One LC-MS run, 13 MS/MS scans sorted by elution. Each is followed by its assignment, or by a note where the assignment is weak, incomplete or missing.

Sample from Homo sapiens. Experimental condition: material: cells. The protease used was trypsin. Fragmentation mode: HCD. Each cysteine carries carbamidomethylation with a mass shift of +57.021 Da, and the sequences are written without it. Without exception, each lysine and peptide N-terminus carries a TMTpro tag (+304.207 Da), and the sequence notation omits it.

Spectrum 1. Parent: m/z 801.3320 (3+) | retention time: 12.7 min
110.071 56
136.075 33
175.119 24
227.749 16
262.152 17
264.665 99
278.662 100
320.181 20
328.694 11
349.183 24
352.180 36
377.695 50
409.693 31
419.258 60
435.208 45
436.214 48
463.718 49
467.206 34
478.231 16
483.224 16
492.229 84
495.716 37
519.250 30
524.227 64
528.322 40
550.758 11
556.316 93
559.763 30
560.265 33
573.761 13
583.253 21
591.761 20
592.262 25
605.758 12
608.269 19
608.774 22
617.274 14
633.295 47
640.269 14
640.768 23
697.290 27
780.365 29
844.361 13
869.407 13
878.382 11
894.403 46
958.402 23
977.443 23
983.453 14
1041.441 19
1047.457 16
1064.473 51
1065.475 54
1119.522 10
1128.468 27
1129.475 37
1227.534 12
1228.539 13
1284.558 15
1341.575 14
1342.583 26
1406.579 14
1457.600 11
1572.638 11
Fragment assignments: H immonium (110.071), Y immonium (136.075), y(1)+ (175.119), y(2)+ (262.152), b(3)++ (278.662), y(3)+ (349.183), b(4)++ (352.180), b(5)++ (409.693), b(2)+ (419.258), y(4)+ (436.214), b(6)++ (467.206), b(7)++ (495.716), b(8)++ (524.227), a(3)+ (528.322), b(3)+ (556.316), b(9)++ (605.758), b(10)-H2O++ (640.269), b(6)-CH4SO+ (869.407), b(8)-CH4SO+ (983.453), b(8)+ (1047.457)
Interpretation: GGHM(+15.99)DDGGYSM(+31.99)NFNMSSSR
Match confidence: medium
Not ruled out: GGHM(+15.99)DDGGYSMNFNM(+31.99)SSSR (very low)
Neutral mass: 2400.974 Da

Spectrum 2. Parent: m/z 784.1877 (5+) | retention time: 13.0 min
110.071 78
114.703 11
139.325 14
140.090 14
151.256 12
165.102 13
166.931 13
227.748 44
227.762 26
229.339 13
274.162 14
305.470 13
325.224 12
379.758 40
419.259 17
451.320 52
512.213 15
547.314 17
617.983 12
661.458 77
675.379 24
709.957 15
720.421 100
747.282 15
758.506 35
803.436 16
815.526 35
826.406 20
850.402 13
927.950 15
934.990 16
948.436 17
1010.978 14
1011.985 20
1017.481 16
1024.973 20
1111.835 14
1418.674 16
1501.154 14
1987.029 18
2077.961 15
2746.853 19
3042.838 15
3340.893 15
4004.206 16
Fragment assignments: H immonium (110.071), y(4)++ (379.758), b(1)+ (419.259), y(1)+ (451.320), int PGNQD (512.213), b(2)+ (547.314), y(3)+ (661.458), b(3)+ (675.379), y(4)+ (758.506), b(4)+ (803.436), y(5)+ (815.526), b(14)++ (927.950), b(16)++ (1024.973), y(16)-NH3+ (1987.029)
Interpretation: NQQQQQGNNHTNGTGHPGNQDSSHTQGPPLK at M+2
Match confidence: very low
Not ruled out: NQQQQQGNNHTNGTGHPGN(+0.98)QDSSHTQGPPLK at M+1 (very low); NQQQQQGNNHTNGTGHPGNQDSSHTQ(+0.98)GPPLK at M+1 (very low); NQQQQQGNNHTNGTGHPGNQ(+0.98)DSSHTQGPPLK at M+1 (very low)
Neutral mass: 3915.902 Da (M+2 peak)

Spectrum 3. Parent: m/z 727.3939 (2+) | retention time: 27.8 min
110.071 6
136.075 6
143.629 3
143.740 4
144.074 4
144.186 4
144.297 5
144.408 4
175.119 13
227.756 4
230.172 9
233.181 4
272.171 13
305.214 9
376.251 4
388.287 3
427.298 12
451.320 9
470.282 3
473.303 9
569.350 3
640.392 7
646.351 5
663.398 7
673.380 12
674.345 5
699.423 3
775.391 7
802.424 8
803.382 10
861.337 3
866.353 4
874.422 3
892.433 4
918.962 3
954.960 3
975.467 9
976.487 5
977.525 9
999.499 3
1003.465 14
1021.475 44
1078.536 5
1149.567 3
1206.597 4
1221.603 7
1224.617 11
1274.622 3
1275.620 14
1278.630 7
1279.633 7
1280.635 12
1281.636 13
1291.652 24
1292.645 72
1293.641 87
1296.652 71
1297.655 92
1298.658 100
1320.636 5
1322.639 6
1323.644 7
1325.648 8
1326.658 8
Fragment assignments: whole tag (305.214), b(1)+ (376.251), y(1)+ (451.320), y(3)+ (673.380), y(4)+ (802.424), a(6)+ (975.467), b(6)+ (1003.465), y(6)+ (1078.536)
Interpretation: AFEEAEK and a sodium ion in place of a proton (+21.982 Da), position not fixed by the fragments
Match confidence: low
Not ruled out: none found
Neutral mass: 1452.773 Da

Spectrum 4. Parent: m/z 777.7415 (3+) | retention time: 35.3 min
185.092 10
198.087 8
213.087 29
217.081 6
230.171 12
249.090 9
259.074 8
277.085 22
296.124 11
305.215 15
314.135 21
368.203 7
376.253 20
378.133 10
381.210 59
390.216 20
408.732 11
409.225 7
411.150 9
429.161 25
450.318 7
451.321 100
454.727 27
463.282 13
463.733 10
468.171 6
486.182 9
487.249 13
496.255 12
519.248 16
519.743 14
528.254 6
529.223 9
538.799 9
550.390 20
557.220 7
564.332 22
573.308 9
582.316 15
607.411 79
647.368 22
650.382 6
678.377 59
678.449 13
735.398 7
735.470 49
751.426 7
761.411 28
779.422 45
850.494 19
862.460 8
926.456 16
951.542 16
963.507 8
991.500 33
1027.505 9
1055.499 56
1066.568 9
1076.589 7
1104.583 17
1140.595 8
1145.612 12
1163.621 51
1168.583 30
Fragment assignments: int PD-CO (185.092), int PD (213.087), int DT (217.081), int TM(+15.99) (249.090), int M(+15.99)E-H2O (259.074), int M(+15.99)E (277.085), int PDT-H2O (296.124), whole tag (305.215), int PDT (314.135), b(1)+ (376.253), int TM(+15.99)E (378.133), int PDTN(+0.98) (429.161), y(1)+ (451.321), b(2)+ (463.282), int PDTN(+0.98)G (486.182), y(2)+ (550.390), int PDTN(+0.98)GA (557.220), b(3)+ (564.332), y(9)-H2O++ (573.308), y(9)++ (582.316), y(3)+ (607.411), a(4)+ (650.382), b(4)+ (678.377), y(4)+ (678.449), y(5)+ (735.470), a(5)+ (751.426), b(5)-H2O+ (761.411), b(5)+ (779.422), y(6)+ (850.494), b(6)-CH4SO+ (862.460), b(6)+ (926.456), y(7)+ (951.542), b(7)-CH4SO+ (991.500), a(7)+ (1027.505), b(7)+ (1055.499), y(8)+ (1066.568), b(8)-CH4SO+ (1104.583), a(8)+ (1140.595), y(9)-H2O+ (1145.612), y(9)+ (1163.621), b(8)+ (1168.583)
Interpretation: ASTNTM(+15.99)ELPDTN(+0.98)GAGVK
Match confidence: high
Not ruled out: none found
Monoisotopic mass: 2330.1921 Da; Neutral mass: 2330.203 Da; Residues whose order the peaks leave open: none

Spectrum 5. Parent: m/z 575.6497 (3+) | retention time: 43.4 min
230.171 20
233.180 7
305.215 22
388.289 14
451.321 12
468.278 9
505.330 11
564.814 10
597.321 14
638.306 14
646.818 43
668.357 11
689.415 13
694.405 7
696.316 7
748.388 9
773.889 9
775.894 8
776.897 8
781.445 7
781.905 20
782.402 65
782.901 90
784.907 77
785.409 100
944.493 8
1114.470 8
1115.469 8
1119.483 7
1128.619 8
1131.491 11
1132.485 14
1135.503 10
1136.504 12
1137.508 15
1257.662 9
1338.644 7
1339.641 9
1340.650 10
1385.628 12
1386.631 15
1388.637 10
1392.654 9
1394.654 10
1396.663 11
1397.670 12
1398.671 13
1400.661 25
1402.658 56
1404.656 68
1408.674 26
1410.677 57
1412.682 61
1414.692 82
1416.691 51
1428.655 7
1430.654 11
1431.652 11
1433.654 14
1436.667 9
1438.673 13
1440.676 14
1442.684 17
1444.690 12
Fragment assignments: whole tag (305.215), y(1)+ (451.321), b(1)+ (468.278), y(7)++ (564.814), b(2)+ (597.321), b(3)+ (668.357), y(3)+ (694.405), b(4)+ (781.445), y(5)+ (944.493), y(7)+ (1128.619), y(8)+ (1257.662)
Interpretation: YEAIVEENK, carrying a sodium ion in place of a proton (+21.982 Da) at an undetermined site
Match confidence: low
Not ruled out: none found
Neutral mass: 1723.927 Da

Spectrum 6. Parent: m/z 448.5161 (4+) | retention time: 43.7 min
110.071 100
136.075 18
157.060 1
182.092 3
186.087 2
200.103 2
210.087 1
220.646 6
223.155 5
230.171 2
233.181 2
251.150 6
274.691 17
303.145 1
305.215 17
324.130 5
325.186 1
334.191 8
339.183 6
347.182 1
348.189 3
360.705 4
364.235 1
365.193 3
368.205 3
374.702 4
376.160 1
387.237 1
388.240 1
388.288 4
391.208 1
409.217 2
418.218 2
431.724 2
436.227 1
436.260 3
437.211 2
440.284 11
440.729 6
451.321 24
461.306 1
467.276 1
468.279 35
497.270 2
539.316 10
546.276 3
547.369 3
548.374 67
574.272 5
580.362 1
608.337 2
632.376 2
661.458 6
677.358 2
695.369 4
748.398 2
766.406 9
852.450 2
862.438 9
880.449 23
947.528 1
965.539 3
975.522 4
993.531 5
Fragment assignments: H immonium (110.071), Y immonium (136.075), int S(-18.01)S (157.060), int AN (186.087), int LH-CO (223.155), int LH (251.150), y(2)++ (274.691), whole tag (305.215), int LHL (364.235), int NLH (365.193), a(1)+ (440.284), y(1)+ (451.321), b(1)+ (468.279), b(2)+ (539.316), y(2)+ (548.374), b(3)+ (608.337), y(3)+ (661.458), b(4)-H2O+ (677.358), b(4)+ (695.369), b(5)-H2O+ (748.398), b(5)+ (766.406), a(6)+ (852.450), b(6)-H2O+ (862.438), b(6)+ (880.449), a(7)+ (965.539), b(7)-H2O+ (975.522), b(7)+ (993.531)
Interpretation: YAS(-18.01)SANLHLPK
Match confidence: low
Not ruled out: YASS(-18.01)ANLHLPK (very low)
Neutral mass: 1790.035 Da

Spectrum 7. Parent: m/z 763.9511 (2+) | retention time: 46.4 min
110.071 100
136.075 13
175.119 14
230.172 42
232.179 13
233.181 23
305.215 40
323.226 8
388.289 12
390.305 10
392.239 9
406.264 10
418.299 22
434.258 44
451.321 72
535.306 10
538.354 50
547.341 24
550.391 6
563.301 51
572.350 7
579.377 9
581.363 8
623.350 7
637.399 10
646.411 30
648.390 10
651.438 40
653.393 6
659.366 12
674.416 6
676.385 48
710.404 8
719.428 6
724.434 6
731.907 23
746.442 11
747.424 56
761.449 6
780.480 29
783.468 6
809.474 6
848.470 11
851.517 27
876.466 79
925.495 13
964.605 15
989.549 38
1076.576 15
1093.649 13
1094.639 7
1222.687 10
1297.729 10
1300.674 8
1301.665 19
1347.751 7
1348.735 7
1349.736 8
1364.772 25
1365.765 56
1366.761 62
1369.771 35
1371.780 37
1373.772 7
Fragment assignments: whole tag (305.215), a(1)+ (406.264), b(1)+ (434.258), y(1)+ (451.321), a(2)+ (535.306), y(2)+ (538.354), b(2)+ (563.301), a(3)+ (648.390), y(3)+ (651.438), b(3)+ (676.385), a(4)+ (719.428), b(4)+ (747.424), y(4)+ (780.480), a(5)+ (848.470), y(5)+ (851.517), b(5)+ (876.466), y(6)+ (964.605), b(6)+ (989.549), b(7)+ (1076.576), y(7)+ (1093.649)
Interpretation: EELAELSK
Match confidence: high
Not ruled out: none found
Monoisotopic mass: 1525.8849 Da; Neutral mass: 1525.888 Da; Residues whose order the peaks leave open: none

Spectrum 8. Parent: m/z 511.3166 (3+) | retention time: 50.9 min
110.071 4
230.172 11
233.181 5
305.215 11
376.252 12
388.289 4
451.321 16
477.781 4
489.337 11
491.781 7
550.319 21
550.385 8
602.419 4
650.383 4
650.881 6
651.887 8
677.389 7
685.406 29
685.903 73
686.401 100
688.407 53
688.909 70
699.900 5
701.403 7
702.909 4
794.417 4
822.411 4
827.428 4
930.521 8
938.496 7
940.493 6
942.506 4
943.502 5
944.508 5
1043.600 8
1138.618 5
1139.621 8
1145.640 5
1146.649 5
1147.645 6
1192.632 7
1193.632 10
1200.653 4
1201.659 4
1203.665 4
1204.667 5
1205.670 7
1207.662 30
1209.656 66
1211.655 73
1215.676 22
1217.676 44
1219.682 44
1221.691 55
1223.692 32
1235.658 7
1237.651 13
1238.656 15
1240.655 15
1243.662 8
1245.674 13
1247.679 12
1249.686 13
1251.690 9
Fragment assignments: whole tag (305.215), b(1)+ (376.252), y(1)+ (451.321), b(2)+ (489.337), y(2)+ (550.385), b(3)+ (602.419), y(3)+ (701.403), y(6)+ (930.521), y(7)+ (1043.600)
Interpretation: AILGATEVK, carrying a sodium ion in place of a proton (+21.982 Da) at an undetermined site
Match confidence: low
Not ruled out: none found
Neutral mass: 1530.928 Da

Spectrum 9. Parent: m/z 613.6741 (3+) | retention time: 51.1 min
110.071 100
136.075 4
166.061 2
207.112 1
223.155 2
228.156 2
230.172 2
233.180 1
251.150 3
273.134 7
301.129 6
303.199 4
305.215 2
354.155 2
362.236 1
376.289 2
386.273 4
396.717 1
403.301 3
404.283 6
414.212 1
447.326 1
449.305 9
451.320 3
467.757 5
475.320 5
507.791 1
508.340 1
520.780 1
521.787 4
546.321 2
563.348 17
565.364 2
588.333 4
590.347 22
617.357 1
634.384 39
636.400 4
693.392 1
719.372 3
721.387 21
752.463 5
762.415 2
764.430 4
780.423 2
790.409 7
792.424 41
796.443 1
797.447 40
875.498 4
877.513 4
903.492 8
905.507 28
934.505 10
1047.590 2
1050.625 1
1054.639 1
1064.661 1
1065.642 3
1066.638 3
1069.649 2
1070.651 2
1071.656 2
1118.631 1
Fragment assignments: H immonium (110.071), Y immonium (136.075), whole tag (305.215), a(1)+ (376.289), b(1)+ (404.283), int LHY (414.212), a(2)+ (447.326), y(1)+ (451.320), b(2)+ (475.320), b(7)++ (520.780), y(2)+ (565.364), y(3)+ (636.400), b(4)+ (719.372), a(5)+ (762.415), b(5)+ (790.409), a(6)+ (875.498), b(6)+ (903.492)
Interpretation: VAD(-18.01)M(+15.99)ALHYANK
Match confidence: low
Not ruled out: none found
Neutral mass: 1838.000 Da

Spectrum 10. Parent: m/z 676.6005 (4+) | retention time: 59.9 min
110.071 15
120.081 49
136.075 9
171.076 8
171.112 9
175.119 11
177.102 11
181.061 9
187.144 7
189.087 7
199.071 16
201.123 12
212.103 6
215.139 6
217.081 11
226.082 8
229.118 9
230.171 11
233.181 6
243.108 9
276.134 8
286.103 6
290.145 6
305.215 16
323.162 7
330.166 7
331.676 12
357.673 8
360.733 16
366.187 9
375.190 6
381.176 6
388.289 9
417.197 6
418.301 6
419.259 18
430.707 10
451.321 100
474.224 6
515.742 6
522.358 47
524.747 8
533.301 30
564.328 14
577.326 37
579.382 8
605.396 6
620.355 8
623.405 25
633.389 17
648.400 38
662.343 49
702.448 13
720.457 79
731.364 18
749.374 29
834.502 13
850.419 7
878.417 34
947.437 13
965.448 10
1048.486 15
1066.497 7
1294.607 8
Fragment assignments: F immonium (120.081), int ST-H2O (171.076), int TL-CO (187.144), int ST (189.087), int ES-H2O (199.071), int LD-CO (201.123), int NP (212.103), int TL (215.139), int ES (217.081), int LD (229.118), int QN (243.108), int FQ (276.134), whole tag (305.215), int TLD (330.166), y(4)++ (360.733), int STLD (417.197), b(1)+ (419.259), y(1)+ (451.321), y(2)+ (522.358), b(2)+ (533.301), y(3)-H2O+ (605.396), y(3)+ (623.405), b(3)+ (662.343), y(4)-H2O+ (702.448), y(4)+ (720.457), b(4)-H2O+ (731.364), b(4)+ (749.374), y(5)+ (834.502), a(5)+ (850.419), b(5)+ (878.417), b(6)-H2O+ (947.437), b(6)+ (965.448), b(7)-H2O+ (1048.486), b(7)+ (1066.497), b(9)+ (1294.607)
Interpretation: NNESESTLDLEGFQNPTAK at M+1
Match confidence: high
Not ruled out: none found
Monoisotopic mass: 2701.3692 Da; Neutral mass: 2702.373 Da (M+1 peak); Residues whose order the peaks leave open: L8-D9, L10-Q14

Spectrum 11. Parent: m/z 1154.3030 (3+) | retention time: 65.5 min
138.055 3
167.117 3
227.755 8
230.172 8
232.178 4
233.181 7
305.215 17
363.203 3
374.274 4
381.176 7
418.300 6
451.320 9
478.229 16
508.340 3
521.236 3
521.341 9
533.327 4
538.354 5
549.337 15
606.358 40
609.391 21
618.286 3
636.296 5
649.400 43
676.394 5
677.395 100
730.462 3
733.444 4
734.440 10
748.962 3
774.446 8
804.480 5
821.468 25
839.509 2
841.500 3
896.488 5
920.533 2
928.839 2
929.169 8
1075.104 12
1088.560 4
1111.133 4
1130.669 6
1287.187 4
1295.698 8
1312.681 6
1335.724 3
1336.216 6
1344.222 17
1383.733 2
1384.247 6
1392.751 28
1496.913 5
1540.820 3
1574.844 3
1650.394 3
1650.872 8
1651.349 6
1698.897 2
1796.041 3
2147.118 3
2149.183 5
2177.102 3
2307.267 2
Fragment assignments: whole tag (305.215), int APPP (363.203), a(1)+ (374.274), int PPAD (381.176), y(1)+ (451.320), int PPPAD (478.229), a(2)+ (521.341), y(2)+ (538.354), b(2)+ (549.337), b(3)+ (606.358), y(3)+ (609.391), a(4)+ (649.400), b(4)+ (677.395), y(11)++ (748.962), b(5)+ (774.446), y(12)-NH3++ (804.480), y(5)+ (821.468), y(13)++ (841.500), y(6)+ (920.533), y(17)++ (1075.104), y(8)+ (1130.669), y(22)-NH3++ (1287.187), y(22)++ (1295.698), b(11)+ (1312.681), y(23)-NH3++ (1335.724), y(23)-NH3++ 13C (1336.216), y(23)++ (1344.222), y(24)-H2O++ (1383.733), y(24)-NH3++ (1384.247), y(24)++ (1392.751), y(11)+ (1496.913), y(14)+ (1796.041), y(17)+ (2149.183), y(19)+ (2307.267)
Interpretation: PFGAPPPADSAPQQNGQPLRPLVPDASK
Match confidence: high
Not ruled out: none found
Monoisotopic mass: 3459.8760 Da; Neutral mass: 3459.887 Da; Residues whose order the peaks leave open: P1-F2, P7-D9, S10-A11, P12-Q14, G16-Q17, P18-R20, P21-L22, P24-D25

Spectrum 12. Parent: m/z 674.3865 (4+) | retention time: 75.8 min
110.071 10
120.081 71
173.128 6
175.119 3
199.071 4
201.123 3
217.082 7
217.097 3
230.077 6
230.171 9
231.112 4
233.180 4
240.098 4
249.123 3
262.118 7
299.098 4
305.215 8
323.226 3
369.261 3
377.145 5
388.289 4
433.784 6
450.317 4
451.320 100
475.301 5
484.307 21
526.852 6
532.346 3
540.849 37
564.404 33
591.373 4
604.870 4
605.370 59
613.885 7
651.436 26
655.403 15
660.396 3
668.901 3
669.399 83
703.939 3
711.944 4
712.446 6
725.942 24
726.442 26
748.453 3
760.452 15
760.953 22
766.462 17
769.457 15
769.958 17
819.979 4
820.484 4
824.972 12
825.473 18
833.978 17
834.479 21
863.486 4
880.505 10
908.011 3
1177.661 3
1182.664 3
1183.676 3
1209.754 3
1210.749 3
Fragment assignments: F immonium (120.081), int LS-CO (173.128), int SE-H2O (199.071), int LS (201.123), int SE (217.082), int ND (230.077), int FN (262.118), whole tag (305.215), b(1)++ (369.261), int FND (377.145), b(2)++ (433.784), y(1)+ (451.320), b(3)-H2O++ (475.301), b(3)++ (484.307), b(4)++ (540.849), y(2)+ (564.404), b(5)++ (605.370), y(3)+ (651.436), b(6)-H2O++ (660.396), b(6)++ (669.399), b(7)++ (725.942), b(7)++ 13C (726.442), y(4)-H2O+ (748.453), b(8)-H2O++ (760.452), b(8)-H2O++ 13C (760.953), y(4)+ (766.462), b(8)++ (769.457), b(8)++ 13C (769.958), b(9)-H2O++ (824.972), b(9)-NH3++ (825.473), b(9)++ (833.978), b(9)++ 13C (834.479), y(5)-NH3+ (863.486), y(5)+ (880.505)
Interpretation: KETLEQLSEFNDSLK at M+1
Match confidence: high
Not ruled out: none found
Monoisotopic mass: 2692.5105 Da; Neutral mass: 2693.517 Da (M+1 peak); Residues whose order the peaks leave open: none

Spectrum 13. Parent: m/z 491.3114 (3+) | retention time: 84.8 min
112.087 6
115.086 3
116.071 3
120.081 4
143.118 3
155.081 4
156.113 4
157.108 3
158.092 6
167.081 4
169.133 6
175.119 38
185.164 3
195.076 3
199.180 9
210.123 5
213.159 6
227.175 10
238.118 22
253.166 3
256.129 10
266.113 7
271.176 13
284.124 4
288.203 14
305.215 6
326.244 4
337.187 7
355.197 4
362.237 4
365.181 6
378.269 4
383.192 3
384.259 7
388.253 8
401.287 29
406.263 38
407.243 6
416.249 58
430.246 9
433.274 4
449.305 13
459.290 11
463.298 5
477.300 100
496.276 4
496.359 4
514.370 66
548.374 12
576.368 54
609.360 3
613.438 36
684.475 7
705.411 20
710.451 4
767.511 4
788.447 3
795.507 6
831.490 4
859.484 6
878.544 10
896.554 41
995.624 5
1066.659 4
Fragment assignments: R-NH3 immonium (112.087), int T(-18.01)A (155.081), y(1)-H2O+ (157.108), y(1)-NH3+ (158.092), y(1)+ (175.119), int VL-CO (185.164), int LL-CO (199.180), int VL (213.159), int LL (227.175), int ET(-18.01)A-H2O (266.113), y(2)-NH3+ (271.176), int ET(-18.01)A (284.124), y(2)+ (288.203), whole tag (305.215), int VLL (326.244), a(1)+ (378.269), int AVET(-18.01) (383.192), y(7)++ (384.259), y(3)+ (401.287), b(1)+ (406.263), a(2)+ (449.305), b(2)-H2O+ (459.290), b(2)+ (477.300), y(4)-H2O+ (496.359), y(4)+ (514.370), a(3)+ (548.374), b(3)+ (576.368), y(5)+ (613.438), y(6)+ (684.475), b(4)+ (705.411), y(7)+ (767.511), b(5)+ (788.447), a(6)+ (831.490), b(6)+ (859.484), y(8)-H2O+ (878.544), y(8)+ (896.554), y(9)+ (995.624), y(10)+ (1066.659)
Interpretation: TAVET(-18.01)AVLLLR
Match confidence: fairly high
Not ruled out: none found
Monoisotopic mass: 1470.9095 Da; Neutral mass: 1470.912 Da; Residues whose order the peaks leave open: none